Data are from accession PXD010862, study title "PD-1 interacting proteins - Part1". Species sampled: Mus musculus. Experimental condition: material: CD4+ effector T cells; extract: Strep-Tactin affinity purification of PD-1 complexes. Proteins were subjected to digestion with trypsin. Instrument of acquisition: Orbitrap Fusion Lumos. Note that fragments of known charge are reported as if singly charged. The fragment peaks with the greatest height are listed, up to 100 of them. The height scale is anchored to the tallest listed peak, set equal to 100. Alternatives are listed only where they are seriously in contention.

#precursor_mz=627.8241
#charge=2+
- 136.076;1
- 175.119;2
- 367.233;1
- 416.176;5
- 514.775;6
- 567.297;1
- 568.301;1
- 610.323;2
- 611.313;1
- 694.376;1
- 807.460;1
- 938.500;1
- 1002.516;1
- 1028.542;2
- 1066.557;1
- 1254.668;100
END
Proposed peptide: TSGAMLSSLPYK
ID confidence: very likely
Modified residues: none
Monoisotopic mass: 1253.6326 Da
Matched intensity: 6%
Cleavages seen: 4 of 11
Protein match: Dedicator of cytokinesis protein 8 (Dock8, Q8C147)
Assigned peaks: 1066.56 (y10) | 568.30 (y11-H2O++) | 807.46 (y7) | 938.50 (y8) | 694.38 (y6) | 136.08 (Imm-Y)